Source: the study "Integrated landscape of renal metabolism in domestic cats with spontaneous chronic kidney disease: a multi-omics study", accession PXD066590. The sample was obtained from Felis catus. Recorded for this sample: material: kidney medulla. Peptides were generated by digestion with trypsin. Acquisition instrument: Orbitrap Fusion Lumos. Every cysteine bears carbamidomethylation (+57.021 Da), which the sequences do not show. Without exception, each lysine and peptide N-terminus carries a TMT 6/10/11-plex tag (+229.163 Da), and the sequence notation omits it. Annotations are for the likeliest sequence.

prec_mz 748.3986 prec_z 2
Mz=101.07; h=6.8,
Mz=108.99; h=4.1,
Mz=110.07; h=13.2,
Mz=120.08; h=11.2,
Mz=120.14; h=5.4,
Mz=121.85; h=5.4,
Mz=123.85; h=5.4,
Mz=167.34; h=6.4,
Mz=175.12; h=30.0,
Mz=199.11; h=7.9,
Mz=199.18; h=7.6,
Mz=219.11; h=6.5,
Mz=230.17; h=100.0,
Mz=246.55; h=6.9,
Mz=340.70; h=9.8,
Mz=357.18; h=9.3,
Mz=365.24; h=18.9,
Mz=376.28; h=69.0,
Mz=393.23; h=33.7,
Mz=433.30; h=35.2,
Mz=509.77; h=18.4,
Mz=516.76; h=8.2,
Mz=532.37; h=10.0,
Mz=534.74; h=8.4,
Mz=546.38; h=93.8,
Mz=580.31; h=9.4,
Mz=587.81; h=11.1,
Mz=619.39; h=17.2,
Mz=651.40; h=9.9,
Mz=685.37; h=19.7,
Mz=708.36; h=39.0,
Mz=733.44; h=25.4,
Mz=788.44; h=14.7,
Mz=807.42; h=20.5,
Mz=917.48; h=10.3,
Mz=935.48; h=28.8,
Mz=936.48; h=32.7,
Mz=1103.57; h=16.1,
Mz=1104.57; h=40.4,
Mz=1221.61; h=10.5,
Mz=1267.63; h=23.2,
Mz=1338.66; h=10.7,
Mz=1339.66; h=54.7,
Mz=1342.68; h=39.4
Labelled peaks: 175.12 = y1+; 788.44 = y7+; 917.48 = y8+; 393.23 = b1+; 708.36 = b3+; 807.42 = b4+; 935.48 = b5+; 1103.57 = b7+; 365.24 = a1+; 357.18 = internal EVQ; 101.07 = imm(Q); 120.08 = imm(F); 230.17 = whole tag; 936.48 = b5+ isotope
Proposed sequence: YWEVQPAAFR, probability 99%
Cleavages seen: 7 of 9; Protein: Asporin (ASPN, A0ABI7X2L0); Residues whose order the peaks leave open: P6-A7, A8-F9